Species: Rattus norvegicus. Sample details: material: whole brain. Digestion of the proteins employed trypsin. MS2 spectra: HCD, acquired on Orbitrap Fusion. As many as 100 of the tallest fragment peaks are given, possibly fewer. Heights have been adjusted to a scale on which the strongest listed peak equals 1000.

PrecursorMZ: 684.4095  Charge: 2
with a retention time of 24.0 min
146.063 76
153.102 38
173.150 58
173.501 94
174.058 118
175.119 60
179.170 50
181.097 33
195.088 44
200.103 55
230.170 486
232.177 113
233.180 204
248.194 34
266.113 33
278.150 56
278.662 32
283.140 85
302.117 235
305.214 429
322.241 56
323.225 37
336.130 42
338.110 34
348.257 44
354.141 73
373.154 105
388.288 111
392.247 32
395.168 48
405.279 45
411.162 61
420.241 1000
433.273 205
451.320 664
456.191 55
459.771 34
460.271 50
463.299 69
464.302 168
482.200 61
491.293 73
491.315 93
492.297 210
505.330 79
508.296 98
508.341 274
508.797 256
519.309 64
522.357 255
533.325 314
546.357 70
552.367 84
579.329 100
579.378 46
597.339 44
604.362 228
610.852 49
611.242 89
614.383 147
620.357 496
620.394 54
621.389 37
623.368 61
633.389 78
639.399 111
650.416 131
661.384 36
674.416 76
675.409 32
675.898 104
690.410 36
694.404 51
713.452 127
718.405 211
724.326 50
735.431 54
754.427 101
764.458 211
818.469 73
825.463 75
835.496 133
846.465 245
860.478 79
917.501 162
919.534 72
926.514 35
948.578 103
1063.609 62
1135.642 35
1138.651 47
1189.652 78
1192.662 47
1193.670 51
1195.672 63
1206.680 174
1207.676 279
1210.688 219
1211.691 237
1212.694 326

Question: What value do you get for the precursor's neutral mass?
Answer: With 1.00728 as the proton mass, (m/z − 1.00728) × 2 = 1366.804 Da.

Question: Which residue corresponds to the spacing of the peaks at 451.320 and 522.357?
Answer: The difference is 71.037, which corresponds to alanine (A), residue mass 71.037.

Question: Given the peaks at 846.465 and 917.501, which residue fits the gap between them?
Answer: Gap of 71.036 observed, consistent with residue mass 71.037 for alanine (A).

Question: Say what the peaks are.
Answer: 451.320 [y1]; 522.357 [y2]; 650.416 [y3]; 764.458 [y4]; 835.496 [y5]; 948.578 [y6]; 420.241 [b1]; 533.325 [b2]; 604.362 [b3]; 718.405 [b4]; 846.465 [b5]; 917.501 [b6]; 633.389 [y3-NH3]; 818.469 [y5-NH3]; 392.247 [a1]; 505.330 [a2]; 690.410 [a4]; 675.409 [p-H2O++]; 675.898 [p-NH3++]; 305.214 [tag ion]

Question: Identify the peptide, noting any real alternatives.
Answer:
- [TMTpro]-DIANQAK[TMTpro], probability 99%

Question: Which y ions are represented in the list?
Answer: y1, y2, y3, y4, y5 and y6.